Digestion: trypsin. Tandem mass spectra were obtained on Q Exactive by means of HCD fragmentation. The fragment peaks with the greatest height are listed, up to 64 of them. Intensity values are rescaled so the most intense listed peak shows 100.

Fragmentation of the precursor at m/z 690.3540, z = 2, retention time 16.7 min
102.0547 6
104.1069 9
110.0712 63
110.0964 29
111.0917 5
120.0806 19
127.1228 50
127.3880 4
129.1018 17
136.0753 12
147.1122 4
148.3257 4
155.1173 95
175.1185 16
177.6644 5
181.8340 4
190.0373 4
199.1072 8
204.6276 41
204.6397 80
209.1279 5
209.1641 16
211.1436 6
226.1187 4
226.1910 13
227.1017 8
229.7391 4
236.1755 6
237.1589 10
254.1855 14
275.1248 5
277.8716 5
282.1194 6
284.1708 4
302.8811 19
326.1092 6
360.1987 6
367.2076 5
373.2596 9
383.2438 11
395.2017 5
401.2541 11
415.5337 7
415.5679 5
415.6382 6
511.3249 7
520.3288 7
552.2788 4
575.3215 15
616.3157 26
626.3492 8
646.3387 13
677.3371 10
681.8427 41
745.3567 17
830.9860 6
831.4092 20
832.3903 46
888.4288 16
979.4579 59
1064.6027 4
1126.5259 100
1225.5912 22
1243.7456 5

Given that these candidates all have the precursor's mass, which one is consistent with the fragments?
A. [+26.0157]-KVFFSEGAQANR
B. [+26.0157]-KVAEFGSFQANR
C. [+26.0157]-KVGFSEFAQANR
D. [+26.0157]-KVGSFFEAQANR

A fits best.

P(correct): 90%
Peak annotations: 1126.5259 -> y10, 155.1173 -> b1, 979.4579 -> y9, 127.1228 -> a1, 832.3903 -> y8, 681.8427 -> precursor-NH3^2+, 616.3157 -> y6, 1225.5912 -> y11, 120.0806 -> imm(F), 745.3567 -> y7, 175.1185 -> y1, 254.1855 -> b2, 226.1910 -> a2, 383.2438 -> b3-H2O, 401.2541 -> b3, 237.1589 -> b2-NH3, 373.2596 -> a3, 102.0547 -> imm(E), 360.1987 -> y3, 236.1755 -> b2-H2O